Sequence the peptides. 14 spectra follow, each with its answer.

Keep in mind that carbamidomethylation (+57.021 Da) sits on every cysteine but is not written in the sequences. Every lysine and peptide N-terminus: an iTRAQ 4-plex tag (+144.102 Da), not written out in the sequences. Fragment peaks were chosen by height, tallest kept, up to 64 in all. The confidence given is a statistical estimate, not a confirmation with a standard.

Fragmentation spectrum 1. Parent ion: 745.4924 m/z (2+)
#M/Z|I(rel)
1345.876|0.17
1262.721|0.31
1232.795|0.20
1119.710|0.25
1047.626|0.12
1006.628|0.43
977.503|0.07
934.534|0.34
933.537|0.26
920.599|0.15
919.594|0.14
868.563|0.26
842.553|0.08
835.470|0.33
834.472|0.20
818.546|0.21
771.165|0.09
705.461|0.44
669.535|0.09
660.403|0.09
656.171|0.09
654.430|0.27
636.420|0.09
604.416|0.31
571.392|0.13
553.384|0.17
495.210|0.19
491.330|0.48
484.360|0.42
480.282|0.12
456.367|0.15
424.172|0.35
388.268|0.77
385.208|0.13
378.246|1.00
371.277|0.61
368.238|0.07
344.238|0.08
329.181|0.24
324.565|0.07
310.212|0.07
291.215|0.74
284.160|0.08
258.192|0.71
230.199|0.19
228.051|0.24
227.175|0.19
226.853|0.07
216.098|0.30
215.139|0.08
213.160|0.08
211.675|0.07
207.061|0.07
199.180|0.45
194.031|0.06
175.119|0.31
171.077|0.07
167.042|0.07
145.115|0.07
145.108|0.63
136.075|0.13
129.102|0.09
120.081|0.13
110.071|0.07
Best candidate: LLLSTLTLLSK (prob. 99%)
Fragment ions:
ion	m/z
y2	378.246
y1	291.215
b1	258.192
tag ion	145.108
b2	371.277
y3	491.330
internal-LL-CO	199.180
y5	705.461
y8	1006.628
b3	484.360
y4	604.416
b5-H2O	654.430
b7-H2O	868.563
y9	1119.710
y6	818.546
y10	1232.795
a1	230.199
internal-LL	227.175
b4-H2O	553.384
y7 isotope	920.599
a3	456.367
y7	919.594
b4	571.392
internal-TL	215.139

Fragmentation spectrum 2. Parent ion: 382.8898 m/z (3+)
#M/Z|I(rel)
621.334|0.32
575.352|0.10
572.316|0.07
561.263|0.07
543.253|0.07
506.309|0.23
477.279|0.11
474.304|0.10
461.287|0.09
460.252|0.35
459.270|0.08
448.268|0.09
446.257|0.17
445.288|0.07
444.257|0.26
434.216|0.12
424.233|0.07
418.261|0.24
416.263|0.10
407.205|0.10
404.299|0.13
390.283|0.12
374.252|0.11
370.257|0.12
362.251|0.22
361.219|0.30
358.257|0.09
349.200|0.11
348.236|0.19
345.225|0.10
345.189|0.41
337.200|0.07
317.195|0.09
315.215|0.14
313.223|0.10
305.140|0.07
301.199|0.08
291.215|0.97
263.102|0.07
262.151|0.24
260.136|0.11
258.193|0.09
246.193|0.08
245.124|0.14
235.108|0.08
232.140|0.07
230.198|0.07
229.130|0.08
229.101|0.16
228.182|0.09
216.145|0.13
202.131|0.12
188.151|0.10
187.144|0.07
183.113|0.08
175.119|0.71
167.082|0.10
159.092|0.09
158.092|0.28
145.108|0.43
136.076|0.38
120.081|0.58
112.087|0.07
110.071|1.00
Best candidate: AEVQTLVSR (prob. 99%)
Fragment ions:
ion	m/z
y1	175.119
tag ion	145.108
b2	345.189
y3	361.219
y1-NH3	158.092
b3	444.257
y2	262.151
y2-NH3	245.124
b1	216.145
y4	474.304
a3	416.263
a1	188.151
y5	575.352
a2	317.195
immonium R-NH3	112.087
b4	572.316

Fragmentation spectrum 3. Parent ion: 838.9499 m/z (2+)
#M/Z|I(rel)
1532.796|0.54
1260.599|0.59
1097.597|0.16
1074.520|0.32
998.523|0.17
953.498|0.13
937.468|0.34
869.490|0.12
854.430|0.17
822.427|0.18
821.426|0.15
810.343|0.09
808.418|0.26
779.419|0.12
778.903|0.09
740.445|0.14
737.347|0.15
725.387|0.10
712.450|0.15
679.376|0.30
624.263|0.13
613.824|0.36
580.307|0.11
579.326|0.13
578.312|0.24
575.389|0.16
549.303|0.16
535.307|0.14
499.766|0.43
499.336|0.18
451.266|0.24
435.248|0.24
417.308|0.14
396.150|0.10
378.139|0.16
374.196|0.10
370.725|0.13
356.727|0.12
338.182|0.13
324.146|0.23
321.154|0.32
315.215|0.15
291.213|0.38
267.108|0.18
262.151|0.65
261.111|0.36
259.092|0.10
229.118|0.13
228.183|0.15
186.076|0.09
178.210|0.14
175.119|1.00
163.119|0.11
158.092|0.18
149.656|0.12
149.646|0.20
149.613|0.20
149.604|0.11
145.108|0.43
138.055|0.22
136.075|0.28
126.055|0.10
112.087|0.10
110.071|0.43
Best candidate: KWHEEVEIYR (prob. 99%)
Fragment ions:
ion	m/z
y1	175.119
y9	1260.599
immonium H	110.071
b5 2+	499.766
tag ion	145.108
b7 2+	613.824
y7	937.468
y8	1074.520
y2-NH3	321.154
y5	679.376
immonium Y	136.075
y6	808.418
y3	451.266
internal-WH	324.146
internal-HE	267.108
y1-NH3	158.092
b5	998.523
a2	575.389
internal-HEE-H2O	378.139
b6 2+	549.303
b6	1097.597
a3	712.450
b1	417.308
b3	740.445
y2	338.182
internal-EV	229.118
b4	869.490
y4	580.307
internal-HEE	396.150
immonium R-NH3	112.087
internal-EE	259.092

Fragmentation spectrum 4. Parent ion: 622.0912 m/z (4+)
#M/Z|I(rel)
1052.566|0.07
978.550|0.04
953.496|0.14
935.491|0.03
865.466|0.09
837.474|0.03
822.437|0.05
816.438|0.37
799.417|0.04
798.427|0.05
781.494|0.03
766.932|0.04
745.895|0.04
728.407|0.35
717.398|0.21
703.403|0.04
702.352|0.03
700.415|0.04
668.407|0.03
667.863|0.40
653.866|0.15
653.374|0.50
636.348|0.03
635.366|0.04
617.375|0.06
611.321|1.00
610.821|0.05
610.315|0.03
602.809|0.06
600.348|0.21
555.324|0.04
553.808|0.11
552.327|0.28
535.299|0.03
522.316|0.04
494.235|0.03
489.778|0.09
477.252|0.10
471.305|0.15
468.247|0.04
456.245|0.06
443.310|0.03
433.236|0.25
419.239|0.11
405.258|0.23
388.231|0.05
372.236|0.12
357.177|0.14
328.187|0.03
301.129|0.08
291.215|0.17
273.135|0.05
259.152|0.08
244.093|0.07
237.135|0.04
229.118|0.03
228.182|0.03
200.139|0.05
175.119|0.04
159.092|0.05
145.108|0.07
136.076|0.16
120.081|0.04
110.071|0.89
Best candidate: NLVEQHIQDIVVHYTFNK (prob. 99%)
Fragment ions:
ion	m/z
b9 2+	611.321
immonium H	110.071
y4	653.374
b10 2+	667.863
y5	816.438
b5	728.407
y3	552.327
b6 2+	433.236
y2	405.258
b11 2+	717.398
b4	600.348
y1	291.215
immonium Y	136.076
b3	471.305
internal-VEQ	357.177
y6	953.496
b2	372.236
b8 2+	553.808
y6 2+	477.252
b6	865.466
b7 2+	489.778
b1	259.152
internal-HY	301.129
internal-QD	244.093
tag ion	145.108
y7	1052.566
b9-NH3 2+	602.809
internal-QDIV	456.245
y2-NH3	388.231
y5-H2O	798.427
internal-HY-CO	273.135
a5	700.415
y4-H2O	635.366
y5-NH3	799.417
b7	978.550
internal-VH	237.135
b12 2+	766.932
y11-NH3 2+	745.895
y6-H2O 2+	468.247
immonium F	120.081
a3	443.310
y4-NH3	636.348
y6-H2O	935.491
internal-VEQH	494.235
y3-NH3	535.299
a6	837.474
internal-VE	229.118
internal-DIV	328.187

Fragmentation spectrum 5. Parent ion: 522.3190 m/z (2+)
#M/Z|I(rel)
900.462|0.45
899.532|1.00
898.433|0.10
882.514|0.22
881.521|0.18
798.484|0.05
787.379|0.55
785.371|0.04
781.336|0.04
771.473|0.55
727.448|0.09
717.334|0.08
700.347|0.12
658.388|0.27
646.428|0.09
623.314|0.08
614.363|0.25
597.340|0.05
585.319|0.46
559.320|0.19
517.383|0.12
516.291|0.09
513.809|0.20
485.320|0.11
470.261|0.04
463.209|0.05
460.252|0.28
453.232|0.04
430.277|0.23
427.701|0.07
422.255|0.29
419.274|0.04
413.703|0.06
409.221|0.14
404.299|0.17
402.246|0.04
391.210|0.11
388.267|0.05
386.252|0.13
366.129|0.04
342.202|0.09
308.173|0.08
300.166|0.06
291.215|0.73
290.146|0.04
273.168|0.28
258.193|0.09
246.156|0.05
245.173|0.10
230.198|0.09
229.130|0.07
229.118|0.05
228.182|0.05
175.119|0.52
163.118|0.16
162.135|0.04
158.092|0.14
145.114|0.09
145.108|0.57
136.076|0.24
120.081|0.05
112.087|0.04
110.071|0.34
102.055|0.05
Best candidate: QLVEIAAR (prob. 99%)
Fragment ions:
ion	m/z
tag ion	145.108
y7	771.473
y1	175.119
b1	273.168
y6	658.388
b4	614.363
y4	430.277
precursor-NH3 2+	513.809
y5	559.320
y1-NH3	158.092
b2	386.252
b3	485.320
a1	245.173
b5	727.448
internal-LVE	342.202
y2-NH3	229.130
y3-NH3	300.166
y2	246.156
immonium E	102.055
b6	798.484
b4-NH3	597.340
immonium R-NH3	112.087

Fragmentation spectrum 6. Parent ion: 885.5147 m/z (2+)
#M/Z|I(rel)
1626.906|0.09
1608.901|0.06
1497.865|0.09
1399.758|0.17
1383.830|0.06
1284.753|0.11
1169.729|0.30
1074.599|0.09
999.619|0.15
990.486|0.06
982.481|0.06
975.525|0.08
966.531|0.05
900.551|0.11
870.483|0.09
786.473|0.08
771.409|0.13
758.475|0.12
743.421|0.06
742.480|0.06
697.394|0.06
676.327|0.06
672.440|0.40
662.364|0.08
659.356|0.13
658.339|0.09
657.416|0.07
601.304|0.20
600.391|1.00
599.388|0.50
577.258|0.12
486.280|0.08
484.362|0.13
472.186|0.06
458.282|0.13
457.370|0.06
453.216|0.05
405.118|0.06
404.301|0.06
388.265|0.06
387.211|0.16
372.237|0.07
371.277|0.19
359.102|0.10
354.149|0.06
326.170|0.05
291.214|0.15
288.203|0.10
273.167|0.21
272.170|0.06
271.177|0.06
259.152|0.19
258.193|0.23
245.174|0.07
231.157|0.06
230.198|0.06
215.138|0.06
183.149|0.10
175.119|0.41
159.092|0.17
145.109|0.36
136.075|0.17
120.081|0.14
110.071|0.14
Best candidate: QNVDGLVLDTLAVIR (prob. 99%)
Fragment ions:
ion	m/z
y1	175.119
y6	672.440
tag ion	145.109
y11	1169.729
b1	273.167
b4	601.304
b2	387.211
y9	999.619
b6	771.409
a3	458.282
y12	1284.753
y8	900.551
y2	288.203
y14	1497.865
b7	870.483
b3	486.280
a1	245.174
a6	743.421
y2-NH3	271.177
y13	1383.830
b8-NH3	966.531

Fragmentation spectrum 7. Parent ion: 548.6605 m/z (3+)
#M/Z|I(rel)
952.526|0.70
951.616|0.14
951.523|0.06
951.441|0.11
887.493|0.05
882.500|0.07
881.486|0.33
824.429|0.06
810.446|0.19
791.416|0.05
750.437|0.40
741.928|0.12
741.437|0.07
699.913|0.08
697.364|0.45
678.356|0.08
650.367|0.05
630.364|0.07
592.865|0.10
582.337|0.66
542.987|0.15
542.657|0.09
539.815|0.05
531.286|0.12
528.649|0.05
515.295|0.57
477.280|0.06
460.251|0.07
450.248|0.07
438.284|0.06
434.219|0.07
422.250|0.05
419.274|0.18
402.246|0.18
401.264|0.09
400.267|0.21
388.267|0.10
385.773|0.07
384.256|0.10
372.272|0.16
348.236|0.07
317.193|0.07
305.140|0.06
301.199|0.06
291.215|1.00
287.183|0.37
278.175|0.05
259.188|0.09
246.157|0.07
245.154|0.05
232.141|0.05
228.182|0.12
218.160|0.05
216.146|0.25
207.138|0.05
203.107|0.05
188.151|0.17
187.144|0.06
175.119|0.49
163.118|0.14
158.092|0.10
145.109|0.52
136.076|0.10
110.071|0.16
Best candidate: TVDREELKPIR (prob. 90%)
Fragment ions:
ion	m/z
tag ion	145.109
y1	175.119
precursor-NH3 3+	542.987
y8 2+	592.865
y1-NH3	158.092
precursor-H2O 3+	542.657
y10 2+	699.913
b8 2+	630.364
y5 2+	385.773
b1	246.157
b3	460.251
a1	218.160

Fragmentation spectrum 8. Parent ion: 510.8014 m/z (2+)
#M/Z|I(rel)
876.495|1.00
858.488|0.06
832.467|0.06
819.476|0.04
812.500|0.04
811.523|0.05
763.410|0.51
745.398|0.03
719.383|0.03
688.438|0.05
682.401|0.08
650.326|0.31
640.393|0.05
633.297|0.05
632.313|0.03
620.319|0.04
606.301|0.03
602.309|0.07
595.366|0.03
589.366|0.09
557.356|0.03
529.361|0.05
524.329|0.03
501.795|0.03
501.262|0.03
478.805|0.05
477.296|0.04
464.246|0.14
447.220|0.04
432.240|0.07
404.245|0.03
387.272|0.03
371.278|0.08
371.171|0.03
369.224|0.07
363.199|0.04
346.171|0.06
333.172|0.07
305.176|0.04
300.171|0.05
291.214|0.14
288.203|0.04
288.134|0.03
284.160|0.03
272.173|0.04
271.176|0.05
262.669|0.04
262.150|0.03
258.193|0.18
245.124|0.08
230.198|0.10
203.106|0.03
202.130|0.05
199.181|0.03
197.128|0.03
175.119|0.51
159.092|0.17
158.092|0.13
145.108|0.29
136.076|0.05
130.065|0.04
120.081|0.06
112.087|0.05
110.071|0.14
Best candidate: GMVSTLLR (prob. 95%)
Fragment ions:
ion	m/z
y1	175.119
tag ion	145.108
y1-NH3	158.092
y5	589.366
b3	432.240
b2	333.172
b5-H2O	602.309
b1	202.130
y2-NH3	271.176
immonium R-NH3	112.087
y6	688.438
y7	819.476
y2	288.203
b5	620.319
a2	305.176
precursor-H2O 2+	501.795
b4-H2O	501.262
a3	404.245
Probable co-eluting peptide: LLWTTSR (2+, m/z 510.80): y2 262.150, y3 363.199, b2 371.278, y4 464.246, b3 557.356, y5 650.326, y6 763.410

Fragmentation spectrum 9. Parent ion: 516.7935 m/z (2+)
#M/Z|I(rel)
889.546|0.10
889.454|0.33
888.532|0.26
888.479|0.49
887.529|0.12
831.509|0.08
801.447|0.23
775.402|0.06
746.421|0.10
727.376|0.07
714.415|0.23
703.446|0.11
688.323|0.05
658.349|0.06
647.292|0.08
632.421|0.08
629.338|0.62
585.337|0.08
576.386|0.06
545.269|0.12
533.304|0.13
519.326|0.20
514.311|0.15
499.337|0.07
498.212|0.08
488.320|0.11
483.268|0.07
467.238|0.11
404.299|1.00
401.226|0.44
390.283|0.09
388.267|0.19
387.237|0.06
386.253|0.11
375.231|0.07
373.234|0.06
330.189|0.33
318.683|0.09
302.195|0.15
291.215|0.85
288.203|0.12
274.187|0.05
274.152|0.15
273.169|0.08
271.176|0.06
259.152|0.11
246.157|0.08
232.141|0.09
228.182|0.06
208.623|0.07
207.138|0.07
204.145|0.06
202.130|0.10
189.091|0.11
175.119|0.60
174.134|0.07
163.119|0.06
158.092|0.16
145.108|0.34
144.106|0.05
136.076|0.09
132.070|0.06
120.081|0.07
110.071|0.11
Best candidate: SSPEISLR (prob. 99%)
Fragment ions:
ion	m/z
y1	175.119
y7 2+	401.226
tag ion	145.108
y6	714.415
y7	801.447
y1-NH3	158.092
y2	288.203
b4	545.269
y4	488.320
b1	232.141
b6-H2O	727.376
y3	375.231
y2-NH3	271.176
b5	658.349
a1	204.145

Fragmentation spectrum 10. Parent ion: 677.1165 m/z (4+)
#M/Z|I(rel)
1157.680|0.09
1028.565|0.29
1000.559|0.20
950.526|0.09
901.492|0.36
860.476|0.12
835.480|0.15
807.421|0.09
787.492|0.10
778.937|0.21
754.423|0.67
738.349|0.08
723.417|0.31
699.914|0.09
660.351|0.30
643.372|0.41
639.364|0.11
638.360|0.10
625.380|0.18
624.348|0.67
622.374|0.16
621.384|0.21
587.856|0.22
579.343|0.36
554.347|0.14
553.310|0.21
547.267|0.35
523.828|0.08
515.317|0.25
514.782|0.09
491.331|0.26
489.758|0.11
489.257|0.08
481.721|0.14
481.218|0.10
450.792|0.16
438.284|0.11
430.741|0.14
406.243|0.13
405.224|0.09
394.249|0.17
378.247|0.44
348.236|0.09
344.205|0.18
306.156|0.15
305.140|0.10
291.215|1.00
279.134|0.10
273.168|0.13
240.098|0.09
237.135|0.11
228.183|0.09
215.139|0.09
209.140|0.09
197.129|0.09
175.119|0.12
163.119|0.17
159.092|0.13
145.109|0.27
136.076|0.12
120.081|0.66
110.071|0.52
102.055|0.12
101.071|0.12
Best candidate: KLQELEQQLQAQNDEMLSK (prob. 99%)
Fragment ions:
ion	m/z
y1	291.215
y2	378.247
b8 2+	643.372
b7 2+	579.343
tag ion	145.109
y3	491.331
b6 2+	515.317
b4 2+	394.249
b5 2+	450.792
y4	622.374
immonium Q	101.071
immonium E	102.055
b4	787.492
b9 2+	699.914
b7	1157.680

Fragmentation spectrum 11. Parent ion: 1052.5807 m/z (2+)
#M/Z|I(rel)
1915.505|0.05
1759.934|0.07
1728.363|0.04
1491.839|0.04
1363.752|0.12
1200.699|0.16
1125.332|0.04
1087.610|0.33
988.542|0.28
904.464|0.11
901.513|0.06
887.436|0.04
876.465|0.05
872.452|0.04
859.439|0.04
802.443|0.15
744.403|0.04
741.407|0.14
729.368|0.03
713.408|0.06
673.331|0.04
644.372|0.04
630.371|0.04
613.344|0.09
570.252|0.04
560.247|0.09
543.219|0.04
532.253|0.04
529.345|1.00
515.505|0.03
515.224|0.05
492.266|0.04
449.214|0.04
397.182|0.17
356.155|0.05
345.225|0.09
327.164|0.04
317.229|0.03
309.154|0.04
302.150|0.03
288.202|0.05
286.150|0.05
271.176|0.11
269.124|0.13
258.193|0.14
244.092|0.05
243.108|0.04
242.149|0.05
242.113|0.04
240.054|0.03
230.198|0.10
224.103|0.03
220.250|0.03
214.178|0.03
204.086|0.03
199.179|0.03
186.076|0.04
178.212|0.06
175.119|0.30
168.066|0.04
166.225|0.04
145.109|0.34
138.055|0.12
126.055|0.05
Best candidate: ISPGNQYIVSVSADGAILR (prob. 99%)
Fragment ions:
ion	m/z
y5	529.345
tag ion	145.109
y11	1087.610
y1	175.119
y10	988.542
internal-PGNQ	397.182
y12	1200.699
y8	802.443
b1	258.193
b6	741.407
internal-PGN	269.124
y13	1363.752
b7	904.464
y2-NH3	271.176
a1	230.198
internal-PGNQY	560.247
b2	345.225
b5	613.344
y17	1759.934
y9	901.513
a6	713.408
y2	288.202
internal-GAI	242.149
internal-ADG	244.092
internal-SPGN	356.155
a7	876.465
b7-NH3	887.436
internal-NQ	243.108
y6	644.372
internal-PGNQYI	673.331
internal-SPG	242.113
a2	317.229
internal-SPG-H2O	224.103

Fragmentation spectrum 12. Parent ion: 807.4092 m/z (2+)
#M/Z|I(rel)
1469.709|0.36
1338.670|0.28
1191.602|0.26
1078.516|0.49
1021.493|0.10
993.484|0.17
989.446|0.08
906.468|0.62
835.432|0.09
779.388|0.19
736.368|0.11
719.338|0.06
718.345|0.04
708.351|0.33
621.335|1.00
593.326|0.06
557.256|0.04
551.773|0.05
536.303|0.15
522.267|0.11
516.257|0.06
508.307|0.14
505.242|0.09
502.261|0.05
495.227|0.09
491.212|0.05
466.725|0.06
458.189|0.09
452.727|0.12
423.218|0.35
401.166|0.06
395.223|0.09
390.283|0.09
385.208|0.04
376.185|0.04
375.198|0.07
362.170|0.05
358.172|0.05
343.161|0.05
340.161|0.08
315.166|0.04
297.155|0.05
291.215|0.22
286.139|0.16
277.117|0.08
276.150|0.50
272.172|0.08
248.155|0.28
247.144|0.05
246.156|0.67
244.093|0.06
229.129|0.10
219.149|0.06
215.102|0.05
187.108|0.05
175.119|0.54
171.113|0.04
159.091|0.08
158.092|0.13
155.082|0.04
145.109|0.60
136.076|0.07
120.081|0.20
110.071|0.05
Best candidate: MFLGDAVDVFEAR (prob. 99%)
Fragment ions:
ion	m/z
y5	621.335
y2	246.156
y8	906.468
tag ion	145.109
y1	175.119
b1	276.150
y10	1078.516
b2	423.218
b5	708.351
a1	248.155
y12	1338.670
y11	1191.602
immonium F	120.081
b6	779.388
b8	993.484
internal-LGD	286.139
b3	536.303
a3	508.307
y1-NH3	158.092
y4	522.267
y6	736.368
y9	1021.493
y2-NH3	229.129
y7	835.432
a2	395.223
y4-NH3	505.242
internal-FE	277.117
y3	375.198
internal-GDA	244.093
b4	593.326
internal-DAVD	401.166
y6-NH3	719.338
internal-VF-CO	219.149
internal-VF	247.144
internal-VD	215.102
internal-VD-CO	187.108
internal-DVF	362.170
internal-DVFE	491.212
y3-NH3	358.172
internal-GDAV	343.161
y6-H2O	718.345
internal-VFE	376.185
internal-LG	171.113
internal-AVDV	385.208

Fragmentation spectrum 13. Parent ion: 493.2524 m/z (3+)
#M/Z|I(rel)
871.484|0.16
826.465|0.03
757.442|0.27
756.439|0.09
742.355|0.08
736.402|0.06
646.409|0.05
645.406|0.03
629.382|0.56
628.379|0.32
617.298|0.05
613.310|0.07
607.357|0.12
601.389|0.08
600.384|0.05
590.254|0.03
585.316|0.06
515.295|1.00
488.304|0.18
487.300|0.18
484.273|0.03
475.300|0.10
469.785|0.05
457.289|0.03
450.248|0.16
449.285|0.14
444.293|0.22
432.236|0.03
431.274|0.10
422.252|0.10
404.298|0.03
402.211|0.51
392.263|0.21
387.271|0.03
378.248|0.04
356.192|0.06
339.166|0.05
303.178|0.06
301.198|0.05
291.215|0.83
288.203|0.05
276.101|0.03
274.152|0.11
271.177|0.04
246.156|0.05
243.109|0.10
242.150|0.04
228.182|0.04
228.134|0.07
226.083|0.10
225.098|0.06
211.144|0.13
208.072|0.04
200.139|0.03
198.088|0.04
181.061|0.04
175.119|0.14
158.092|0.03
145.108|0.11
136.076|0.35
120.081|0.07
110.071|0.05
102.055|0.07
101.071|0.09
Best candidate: ASFYEEYGVIR (prob. 99%)
Fragment ions:
ion	m/z
immonium Y	136.076
y4	444.293
b3	450.248
y1	175.119
y5	607.357
tag ion	145.108
a3	422.252
b5	742.355
immonium F	120.081
immonium E	102.055
b4	613.310
b2	303.178
y6	736.402
a4	585.316
y2	288.203
y2-NH3	271.177
b3-H2O	432.236
y3	387.271
y1-NH3	158.092

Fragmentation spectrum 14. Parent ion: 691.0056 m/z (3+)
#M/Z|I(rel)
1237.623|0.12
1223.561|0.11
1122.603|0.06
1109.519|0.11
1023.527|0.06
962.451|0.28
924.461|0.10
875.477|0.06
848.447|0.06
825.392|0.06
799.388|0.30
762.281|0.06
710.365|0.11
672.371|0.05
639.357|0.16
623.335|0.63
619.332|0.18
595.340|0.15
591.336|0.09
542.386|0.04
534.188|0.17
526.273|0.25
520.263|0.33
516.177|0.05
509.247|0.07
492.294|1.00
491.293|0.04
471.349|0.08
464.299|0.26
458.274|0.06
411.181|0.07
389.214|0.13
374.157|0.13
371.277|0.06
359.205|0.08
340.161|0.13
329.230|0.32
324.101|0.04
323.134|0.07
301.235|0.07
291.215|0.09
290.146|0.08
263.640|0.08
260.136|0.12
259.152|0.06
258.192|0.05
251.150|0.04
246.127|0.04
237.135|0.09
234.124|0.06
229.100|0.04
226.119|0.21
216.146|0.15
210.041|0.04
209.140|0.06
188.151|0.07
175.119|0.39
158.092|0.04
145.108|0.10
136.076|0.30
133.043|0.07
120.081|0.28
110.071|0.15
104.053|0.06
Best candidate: AIYMPQNFYCIHVDR (prob. 99%)
Fragment ions:
ion	m/z
b3	492.294
b4	623.335
y1	175.119
b2	329.230
immonium Y	136.076
y6	799.388
y7	962.451
immonium F	120.081
a3	464.299
y4	526.273
internal-PQ	226.119
y5	639.357
b1	216.146
a4	595.340
immonium H	110.071
internal-PQN	340.161
y3	389.214
y8	1109.519
y9	1223.561
tag ion	145.108
internal-HV	237.135
y4 2+	263.640
y2	290.146
a2	301.235
immonium C(cam)	133.043
y4-NH3	509.247
internal-CIH	411.181
a1	188.151
b6	848.447
internal-HV-CO	209.140
immonium M	104.053
y1-NH3	158.092
internal-YC	324.101
internal-MP	229.100
internal-IH	251.150

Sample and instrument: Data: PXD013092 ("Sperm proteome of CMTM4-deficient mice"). The sample material stems from Mus musculus. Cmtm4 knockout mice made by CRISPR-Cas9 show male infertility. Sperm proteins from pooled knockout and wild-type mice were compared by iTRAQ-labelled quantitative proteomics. The protein sample was treated with trypsin for digestion. Which instrument? Q Exactive.